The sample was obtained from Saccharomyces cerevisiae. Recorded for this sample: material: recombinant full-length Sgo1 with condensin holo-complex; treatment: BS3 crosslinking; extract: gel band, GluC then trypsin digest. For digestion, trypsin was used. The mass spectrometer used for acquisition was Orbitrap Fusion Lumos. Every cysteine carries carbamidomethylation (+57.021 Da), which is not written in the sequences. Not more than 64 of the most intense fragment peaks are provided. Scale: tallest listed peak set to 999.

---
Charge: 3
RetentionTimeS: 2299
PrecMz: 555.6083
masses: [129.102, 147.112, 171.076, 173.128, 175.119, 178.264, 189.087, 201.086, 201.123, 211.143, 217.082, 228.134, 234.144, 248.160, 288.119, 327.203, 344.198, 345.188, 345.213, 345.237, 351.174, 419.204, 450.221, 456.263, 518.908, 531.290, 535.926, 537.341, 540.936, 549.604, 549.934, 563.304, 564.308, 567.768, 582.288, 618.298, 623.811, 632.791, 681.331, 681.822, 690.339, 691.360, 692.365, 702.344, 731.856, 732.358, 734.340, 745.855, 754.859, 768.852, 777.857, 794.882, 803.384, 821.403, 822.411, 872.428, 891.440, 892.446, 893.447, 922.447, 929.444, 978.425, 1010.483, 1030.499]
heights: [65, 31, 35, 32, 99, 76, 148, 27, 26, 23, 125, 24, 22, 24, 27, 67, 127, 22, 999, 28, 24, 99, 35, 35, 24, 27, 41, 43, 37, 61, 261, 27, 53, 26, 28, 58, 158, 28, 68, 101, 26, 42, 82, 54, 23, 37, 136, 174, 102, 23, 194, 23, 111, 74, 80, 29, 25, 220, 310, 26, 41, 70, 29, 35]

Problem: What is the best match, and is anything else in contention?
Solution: {"RFDAQTGSDREVQR": "99%"}

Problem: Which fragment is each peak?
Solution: 175.119 [y1], 344.198 [y5++], 351.174 [b6-H2O++], 419.204 [b3], 531.290 [y4], 549.604 [parent-H2O+++], 549.934 [parent-NH3+++], 567.768 [b10++], 618.298 [b5], 623.811 [y11++], 681.331 [y12++], 681.822 [b12++], 745.855 [b13++], 754.859 [y13++], 872.428 [y7-NH3], 929.444 [y8-NH3], 978.425 [b9], 1030.499 [y9-NH3]

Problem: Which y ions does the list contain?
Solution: y1, y4, y5, y11, y12 and y13.